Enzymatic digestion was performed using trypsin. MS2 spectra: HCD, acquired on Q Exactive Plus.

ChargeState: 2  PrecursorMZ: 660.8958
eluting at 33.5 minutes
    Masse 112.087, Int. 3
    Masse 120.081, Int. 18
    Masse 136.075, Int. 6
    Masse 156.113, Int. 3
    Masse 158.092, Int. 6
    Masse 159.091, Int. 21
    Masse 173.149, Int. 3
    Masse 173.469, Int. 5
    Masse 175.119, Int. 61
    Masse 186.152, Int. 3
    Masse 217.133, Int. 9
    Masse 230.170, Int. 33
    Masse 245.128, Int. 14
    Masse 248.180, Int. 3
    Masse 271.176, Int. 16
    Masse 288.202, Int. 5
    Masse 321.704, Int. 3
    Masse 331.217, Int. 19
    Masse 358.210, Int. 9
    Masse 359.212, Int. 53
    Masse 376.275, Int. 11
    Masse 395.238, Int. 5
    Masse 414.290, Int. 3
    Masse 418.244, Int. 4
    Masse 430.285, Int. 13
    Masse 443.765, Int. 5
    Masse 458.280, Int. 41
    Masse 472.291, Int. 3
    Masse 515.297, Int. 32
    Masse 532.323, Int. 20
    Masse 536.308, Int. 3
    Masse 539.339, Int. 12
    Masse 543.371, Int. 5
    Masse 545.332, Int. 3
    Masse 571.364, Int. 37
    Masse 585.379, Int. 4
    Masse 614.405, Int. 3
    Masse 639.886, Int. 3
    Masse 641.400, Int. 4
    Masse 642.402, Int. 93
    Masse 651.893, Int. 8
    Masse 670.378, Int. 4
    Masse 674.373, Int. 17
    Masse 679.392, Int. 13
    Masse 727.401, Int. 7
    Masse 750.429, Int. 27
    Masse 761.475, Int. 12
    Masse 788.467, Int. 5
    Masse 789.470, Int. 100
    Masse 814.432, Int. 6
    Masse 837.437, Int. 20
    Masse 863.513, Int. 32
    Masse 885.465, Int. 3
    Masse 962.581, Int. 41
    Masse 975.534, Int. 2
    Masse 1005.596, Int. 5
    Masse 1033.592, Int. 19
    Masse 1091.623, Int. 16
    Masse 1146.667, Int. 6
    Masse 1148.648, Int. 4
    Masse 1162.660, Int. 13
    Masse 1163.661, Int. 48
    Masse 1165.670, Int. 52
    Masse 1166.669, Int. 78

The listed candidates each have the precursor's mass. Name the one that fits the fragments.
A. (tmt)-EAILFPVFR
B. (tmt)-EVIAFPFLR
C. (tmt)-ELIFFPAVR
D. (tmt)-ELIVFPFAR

(tmt)-EVIAFPFLR, listed as B. Matching the b and y ions to the spectrum gives 4 for A, 14 for B, 6 for C and 6 for D.

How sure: 99%
Fragment assignments:
- y1, 175.119
- y2, 288.202
- y4, 532.323
- y5, 679.392
- y6, 750.429
- y7, 863.513
- y8, 962.581
- b1, 359.212
- b2, 458.280
- b3, 571.364
- b4, 642.402
- b5, 789.470
- b7, 1033.592
- b8, 1146.667
- y1-17, 158.092
- y2-17, 271.176
- y3-17, 418.244
- y4-17, 515.297
- a1, 331.217
- a2, 430.285
- a3, 543.371
- a4, 614.405
- a5, 761.475
- a7, 1005.596
- precursor-18^2, 651.893
- FP-28 internal, 217.133
- FP internal, 245.128
- PFL internal, 358.210
- imm(R-17), 112.087
- imm(F), 120.081
- cleaved tag, 230.170